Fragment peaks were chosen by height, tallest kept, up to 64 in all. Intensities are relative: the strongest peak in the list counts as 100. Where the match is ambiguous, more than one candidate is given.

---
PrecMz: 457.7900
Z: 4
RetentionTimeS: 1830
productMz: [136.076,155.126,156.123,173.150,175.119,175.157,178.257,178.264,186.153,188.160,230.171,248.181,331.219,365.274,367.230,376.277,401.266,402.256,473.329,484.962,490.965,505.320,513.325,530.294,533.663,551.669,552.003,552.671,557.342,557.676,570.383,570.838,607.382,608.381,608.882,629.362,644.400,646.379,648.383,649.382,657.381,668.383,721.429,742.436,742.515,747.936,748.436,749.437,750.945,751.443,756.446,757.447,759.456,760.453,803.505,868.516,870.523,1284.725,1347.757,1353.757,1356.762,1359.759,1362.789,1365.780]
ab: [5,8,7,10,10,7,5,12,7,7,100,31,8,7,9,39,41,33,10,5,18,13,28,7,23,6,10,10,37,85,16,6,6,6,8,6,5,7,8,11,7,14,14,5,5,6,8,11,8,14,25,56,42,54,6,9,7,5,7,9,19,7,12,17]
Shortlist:
1. [+229.1629]-TK[+229.1629]DK[+229.1629]YEK[+229.1629] 99%
Mods: a TMT 6/10/11-plex tag on the N-terminus, a TMT 6/10/11-plex tag on K2, a TMT 6/10/11-plex tag on K4 and a TMT 6/10/11-plex tag on K7
Monoisotopic mass: 1827.1277 Da
Precursor error: +1.7 ppm
Cleavages seen: 6 of 6
From protein: Protein kinase C and casein kinase substrate in neurons 2 (Pacsin2, A0A8C2MPA4)
Location: 204-210
Organism: Cricetulus griseus
Peak labels: y1 at 376.277 | y2 at 505.320 | y3 at 668.383 | y4++ at 513.325 | y5++ at 570.838 | b1 at 331.219 | b3 at 803.505 | b3++ at 402.256 | b6+++ at 484.962 | Y immonium at 136.076 | intact tag at 230.171

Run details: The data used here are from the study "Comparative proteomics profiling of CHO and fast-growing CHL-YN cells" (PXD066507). The sample was sourced from Cricetulus griseus. Experimental condition: tmt channels: CHO-K1-IgG cells, CHL-YN-IgG cells, lung tissue (triplicates); fraction: 24. enzyme=trypsin. MS instrument: Orbitrap Fusion Lumos | fragmentation: HCD.